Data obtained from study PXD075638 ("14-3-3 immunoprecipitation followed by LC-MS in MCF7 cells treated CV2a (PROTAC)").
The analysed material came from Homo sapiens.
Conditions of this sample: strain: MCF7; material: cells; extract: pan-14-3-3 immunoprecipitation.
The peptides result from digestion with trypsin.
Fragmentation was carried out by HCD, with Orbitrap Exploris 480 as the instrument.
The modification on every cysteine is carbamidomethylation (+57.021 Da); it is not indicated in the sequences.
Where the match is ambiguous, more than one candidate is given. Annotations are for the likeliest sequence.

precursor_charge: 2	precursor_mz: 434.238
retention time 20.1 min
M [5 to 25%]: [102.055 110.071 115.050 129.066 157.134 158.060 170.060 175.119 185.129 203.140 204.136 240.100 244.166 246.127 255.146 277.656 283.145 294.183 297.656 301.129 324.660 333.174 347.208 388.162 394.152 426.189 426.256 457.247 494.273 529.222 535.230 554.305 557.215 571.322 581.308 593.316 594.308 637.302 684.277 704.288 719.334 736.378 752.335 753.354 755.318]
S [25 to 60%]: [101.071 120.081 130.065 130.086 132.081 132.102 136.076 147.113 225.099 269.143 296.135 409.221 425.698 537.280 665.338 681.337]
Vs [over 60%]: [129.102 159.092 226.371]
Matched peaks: y1 132.102, y2 203.140, b2 225.099, b3 296.135, b4 409.221, b5 537.280, b5(2+) 269.143, b6 665.338, b6(2+) 333.174, b7 736.378, y2-18 185.129, b6-17(2+) 324.660, imm(Q) 101.071, imm(H) 110.071
Peptide call: SHAIQQAL (0.75); or SHALQQAL (0.25)
Neutral mass: 866.461 Da